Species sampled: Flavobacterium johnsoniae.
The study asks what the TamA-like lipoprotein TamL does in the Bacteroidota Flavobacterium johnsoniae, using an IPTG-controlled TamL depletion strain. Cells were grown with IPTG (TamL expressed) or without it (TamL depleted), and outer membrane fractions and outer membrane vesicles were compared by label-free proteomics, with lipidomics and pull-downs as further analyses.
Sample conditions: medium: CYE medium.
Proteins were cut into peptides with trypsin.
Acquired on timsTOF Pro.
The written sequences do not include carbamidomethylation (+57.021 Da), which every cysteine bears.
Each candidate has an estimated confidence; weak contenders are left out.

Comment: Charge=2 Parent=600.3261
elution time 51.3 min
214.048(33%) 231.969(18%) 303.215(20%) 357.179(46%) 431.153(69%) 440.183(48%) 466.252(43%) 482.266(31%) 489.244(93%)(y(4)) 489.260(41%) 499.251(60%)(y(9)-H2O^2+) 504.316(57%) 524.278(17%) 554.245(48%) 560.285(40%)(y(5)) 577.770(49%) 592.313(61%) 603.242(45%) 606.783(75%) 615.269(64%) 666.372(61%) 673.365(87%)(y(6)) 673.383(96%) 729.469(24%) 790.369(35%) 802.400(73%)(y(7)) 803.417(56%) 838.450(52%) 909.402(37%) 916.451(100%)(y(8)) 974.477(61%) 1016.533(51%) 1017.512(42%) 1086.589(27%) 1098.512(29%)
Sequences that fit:
- LAVNEIAPNMK	high, 99%
Chemical formula: C52H90N14O16S | Calculated monoisotopic mass: 1198.6380 Da | Precursor mass error: -0.3 ppm | Matched intensity: 25% | Backbone bonds with an ion: 5 of 10 | Species: Flavobacterium johnsoniae | Order not fixed by the main ion series: L1-V3, P8-K11